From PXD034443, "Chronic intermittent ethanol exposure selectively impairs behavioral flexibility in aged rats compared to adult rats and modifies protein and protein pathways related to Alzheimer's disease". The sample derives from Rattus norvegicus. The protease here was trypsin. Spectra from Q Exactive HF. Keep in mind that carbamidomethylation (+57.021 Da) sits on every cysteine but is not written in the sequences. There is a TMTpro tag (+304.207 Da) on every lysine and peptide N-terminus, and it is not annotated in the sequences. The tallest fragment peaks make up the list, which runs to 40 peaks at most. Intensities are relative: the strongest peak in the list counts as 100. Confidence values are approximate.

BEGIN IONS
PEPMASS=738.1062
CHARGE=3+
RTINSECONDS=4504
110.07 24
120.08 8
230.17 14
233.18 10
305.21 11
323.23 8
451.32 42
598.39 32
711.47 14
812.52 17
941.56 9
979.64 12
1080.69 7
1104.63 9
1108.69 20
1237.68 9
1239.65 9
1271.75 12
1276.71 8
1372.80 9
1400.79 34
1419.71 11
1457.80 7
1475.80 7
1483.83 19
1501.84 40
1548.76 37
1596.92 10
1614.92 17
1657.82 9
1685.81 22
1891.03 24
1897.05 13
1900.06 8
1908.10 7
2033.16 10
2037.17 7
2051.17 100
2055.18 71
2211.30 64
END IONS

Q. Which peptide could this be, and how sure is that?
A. KLEEYETLFK [99%]

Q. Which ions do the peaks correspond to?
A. imm(F) = 120.08, intact tag = 305.21, y1+ = 451.32, y2+ = 598.39, y3+ = 711.47, y4+ = 812.52, y5+ = 941.56, b3+ = 979.64, a4+ = 1080.69, y6+ = 1104.63, b4+ = 1108.69, b5+ = 1271.75, a6+ = 1372.80, b6+ = 1400.79, y9-H2O+ = 1457.80, y9+ = 1475.80, b7-H2O+ = 1483.83, b7+ = 1501.84, b8-H2O+ = 1596.92, b8+ = 1614.92

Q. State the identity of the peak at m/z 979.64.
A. At m/z 979.64 the ion is b3+, which denotes the first 3 residues (KLE), charge 1+.

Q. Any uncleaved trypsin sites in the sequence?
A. 1, after K1.

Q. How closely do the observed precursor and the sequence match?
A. Expected m/z 738.1064; deviation -0.2 ppm.

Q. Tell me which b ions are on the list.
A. b3, b4, b5, b6, b7 and b8.